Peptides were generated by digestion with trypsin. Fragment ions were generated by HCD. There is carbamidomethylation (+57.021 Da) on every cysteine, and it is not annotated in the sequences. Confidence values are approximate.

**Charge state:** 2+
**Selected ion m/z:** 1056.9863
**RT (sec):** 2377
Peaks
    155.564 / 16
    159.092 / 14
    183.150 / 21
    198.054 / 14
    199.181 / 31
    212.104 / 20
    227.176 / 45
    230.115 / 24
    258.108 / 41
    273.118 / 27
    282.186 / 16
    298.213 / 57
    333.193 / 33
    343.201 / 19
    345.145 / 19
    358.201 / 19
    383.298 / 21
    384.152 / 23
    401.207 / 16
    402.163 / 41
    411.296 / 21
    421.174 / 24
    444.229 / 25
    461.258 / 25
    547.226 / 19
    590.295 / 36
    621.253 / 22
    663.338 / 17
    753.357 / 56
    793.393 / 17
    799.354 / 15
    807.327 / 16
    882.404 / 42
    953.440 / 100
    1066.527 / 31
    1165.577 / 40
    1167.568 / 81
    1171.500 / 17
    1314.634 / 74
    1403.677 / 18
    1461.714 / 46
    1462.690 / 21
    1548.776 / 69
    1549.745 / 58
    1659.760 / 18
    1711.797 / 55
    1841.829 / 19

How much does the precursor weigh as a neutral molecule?
2111.958 Da, where the mass equals 2 times (m/z − 1.00728).

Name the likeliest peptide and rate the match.
1. GSQEYSFFTIAEYEQWK - 0.99

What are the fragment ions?
ion	m/z
imm. W	159.092
int. QE-28	230.115
int. QE	258.108
b3	273.118
y2	333.193
b4-18	384.152
b4	402.163
int. QEY	421.174
y3-17	444.229
y3	461.258
y4	590.295
y5	753.357
y6	882.404
y7	953.440
y8	1066.527
y9	1167.568
y10	1314.634
y11	1461.714
y13	1711.797

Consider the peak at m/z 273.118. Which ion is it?
The annotation at m/z 273.118 is b3, which stands for the first 3 residues (GSQ), charge 1+.